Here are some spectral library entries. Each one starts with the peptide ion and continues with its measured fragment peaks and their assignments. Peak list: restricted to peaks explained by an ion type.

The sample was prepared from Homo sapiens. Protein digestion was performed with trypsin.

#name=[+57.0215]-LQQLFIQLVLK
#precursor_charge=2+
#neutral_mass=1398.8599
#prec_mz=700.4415
peak_mz	Relative	assignment
260.198	15	y(2)
271.177	4	a(2)
299.173	51	b(2)
355.238	4	internal-IQL
399.231	5	a(3)
427.230	50	b(3)
472.352	20	y(4)
502.303	10	internal-QLFI
540.317	47	b(4)
583.381	6	y(5)-NH3
600.413	23	y(5)
615.386	9	y(10)^2+
687.384	18	b(5)
713.495	36	y(6)
800.465	4	b(6)
801.470	4	b(6) M+1
860.557	49	y(7)
928.539	4	b(7)
973.648	39	y(8)
1084.673	9	y(9)-NH3
1101.704	100	y(9)
1212.742	12	y(10)-NH3
1229.769	20	y(10)
How sure: good

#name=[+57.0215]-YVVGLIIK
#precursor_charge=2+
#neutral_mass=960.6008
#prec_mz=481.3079
peak_mz	Relative	assignment
260.200	7	y(2)
270.182	13	internal-VGL
284.199	4	internal-GLI
292.164	68	a(2)
320.162	11	b(2)
355.271	16	y(3)-H2O
369.250	14	internal-VVGL
373.278	6	y(3)
383.266	23	internal-VGLI
397.280	5	internal-GLII
476.252	17	b(4)
543.385	25	y(5)
561.338	5	a(5)
589.342	8	b(5)
642.459	100	y(6)
741.526	26	y(7)
How sure: good